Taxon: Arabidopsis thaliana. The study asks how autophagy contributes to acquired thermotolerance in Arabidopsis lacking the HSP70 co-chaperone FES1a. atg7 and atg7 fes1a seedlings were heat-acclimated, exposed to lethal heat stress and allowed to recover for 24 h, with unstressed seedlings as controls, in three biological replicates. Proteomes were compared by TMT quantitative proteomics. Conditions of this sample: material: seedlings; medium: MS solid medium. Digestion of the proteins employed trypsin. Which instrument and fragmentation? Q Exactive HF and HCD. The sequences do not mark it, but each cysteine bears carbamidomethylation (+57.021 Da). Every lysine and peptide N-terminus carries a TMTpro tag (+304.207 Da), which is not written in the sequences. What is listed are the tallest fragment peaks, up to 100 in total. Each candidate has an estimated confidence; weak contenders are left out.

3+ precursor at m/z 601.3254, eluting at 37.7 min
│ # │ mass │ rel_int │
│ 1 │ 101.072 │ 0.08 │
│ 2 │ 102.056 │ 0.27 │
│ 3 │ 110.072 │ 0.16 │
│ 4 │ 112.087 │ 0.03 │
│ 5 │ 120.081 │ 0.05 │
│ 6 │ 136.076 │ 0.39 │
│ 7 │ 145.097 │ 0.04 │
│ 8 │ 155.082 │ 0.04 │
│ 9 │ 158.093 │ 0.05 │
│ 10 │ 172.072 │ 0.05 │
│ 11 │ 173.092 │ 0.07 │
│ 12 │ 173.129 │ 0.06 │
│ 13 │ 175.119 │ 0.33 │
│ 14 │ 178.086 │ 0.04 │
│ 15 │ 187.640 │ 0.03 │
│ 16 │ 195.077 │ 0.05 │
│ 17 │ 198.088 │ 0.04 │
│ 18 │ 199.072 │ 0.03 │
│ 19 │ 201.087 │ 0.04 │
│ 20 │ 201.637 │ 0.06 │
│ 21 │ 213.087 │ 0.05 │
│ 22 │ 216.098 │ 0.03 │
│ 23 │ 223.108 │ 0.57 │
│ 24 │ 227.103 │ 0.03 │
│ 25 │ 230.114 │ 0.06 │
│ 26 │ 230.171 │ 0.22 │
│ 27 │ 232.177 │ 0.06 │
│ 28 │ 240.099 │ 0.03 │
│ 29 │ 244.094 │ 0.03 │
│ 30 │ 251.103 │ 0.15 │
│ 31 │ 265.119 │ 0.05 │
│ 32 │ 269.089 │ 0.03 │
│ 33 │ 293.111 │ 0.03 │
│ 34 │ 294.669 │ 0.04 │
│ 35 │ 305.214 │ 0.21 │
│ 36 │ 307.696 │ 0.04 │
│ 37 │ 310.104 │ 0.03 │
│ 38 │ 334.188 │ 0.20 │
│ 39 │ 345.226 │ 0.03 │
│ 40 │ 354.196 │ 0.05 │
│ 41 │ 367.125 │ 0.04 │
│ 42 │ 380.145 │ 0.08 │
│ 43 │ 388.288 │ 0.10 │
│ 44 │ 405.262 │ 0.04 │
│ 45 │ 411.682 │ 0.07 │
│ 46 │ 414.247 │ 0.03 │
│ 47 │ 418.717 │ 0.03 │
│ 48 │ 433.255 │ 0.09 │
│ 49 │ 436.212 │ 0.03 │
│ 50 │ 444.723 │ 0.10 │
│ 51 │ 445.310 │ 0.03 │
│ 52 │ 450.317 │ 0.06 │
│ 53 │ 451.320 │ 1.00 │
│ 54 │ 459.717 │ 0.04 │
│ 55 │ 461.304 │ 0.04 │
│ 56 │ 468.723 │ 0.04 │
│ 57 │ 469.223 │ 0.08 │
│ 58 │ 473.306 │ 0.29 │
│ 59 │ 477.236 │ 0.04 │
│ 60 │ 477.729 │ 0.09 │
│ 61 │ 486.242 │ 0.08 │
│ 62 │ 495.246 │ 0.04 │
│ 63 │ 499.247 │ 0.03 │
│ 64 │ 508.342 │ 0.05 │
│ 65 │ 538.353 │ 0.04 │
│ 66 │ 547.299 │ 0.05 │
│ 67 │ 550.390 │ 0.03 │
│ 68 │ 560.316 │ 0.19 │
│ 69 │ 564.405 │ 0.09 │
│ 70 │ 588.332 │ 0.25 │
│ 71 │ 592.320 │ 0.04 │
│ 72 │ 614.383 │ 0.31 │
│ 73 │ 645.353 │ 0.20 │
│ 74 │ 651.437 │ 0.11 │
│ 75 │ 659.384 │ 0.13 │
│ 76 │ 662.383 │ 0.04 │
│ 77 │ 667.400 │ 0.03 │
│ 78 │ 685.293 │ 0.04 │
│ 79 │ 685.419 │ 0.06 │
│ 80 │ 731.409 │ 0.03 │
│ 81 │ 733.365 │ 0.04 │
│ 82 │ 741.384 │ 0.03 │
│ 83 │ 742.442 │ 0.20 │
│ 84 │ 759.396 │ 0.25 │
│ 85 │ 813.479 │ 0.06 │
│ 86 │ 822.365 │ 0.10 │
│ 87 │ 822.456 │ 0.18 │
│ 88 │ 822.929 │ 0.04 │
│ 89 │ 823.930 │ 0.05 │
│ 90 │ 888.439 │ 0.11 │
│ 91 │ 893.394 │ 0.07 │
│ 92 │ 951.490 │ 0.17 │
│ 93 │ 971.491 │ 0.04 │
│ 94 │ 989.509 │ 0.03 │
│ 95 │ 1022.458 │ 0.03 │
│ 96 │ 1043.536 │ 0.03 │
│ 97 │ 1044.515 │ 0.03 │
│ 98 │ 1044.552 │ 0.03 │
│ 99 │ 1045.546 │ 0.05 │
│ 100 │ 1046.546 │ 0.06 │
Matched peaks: y(1) at 451.320; y(2) at 614.383; y(2)(2+) at 307.696; y(3) at 685.419; y(4) at 742.442; y(5) at 813.479; b(2) at 473.306; b(3) at 588.332; b(4) at 645.353; b(5) at 759.396; b(6) at 888.439; b(5)-H2O at 741.384; a(2) at 445.310; TAG internal at 230.114; ADG internal at 244.094; imm. E at 102.056; imm. Y at 136.076; cleaved tag at 305.214
Best hit: PADGNETAGAYK - 99%
Mods: only the fixed ones
Calculated mass: 1800.9503 Da
Precursor error: +2.2 ppm
Share of listed intensity explained: 39%
Bonds covered: 10 of 11
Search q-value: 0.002
Precursor neutral mass: 1800.954 Da
Stretches of unproven order: P1-A2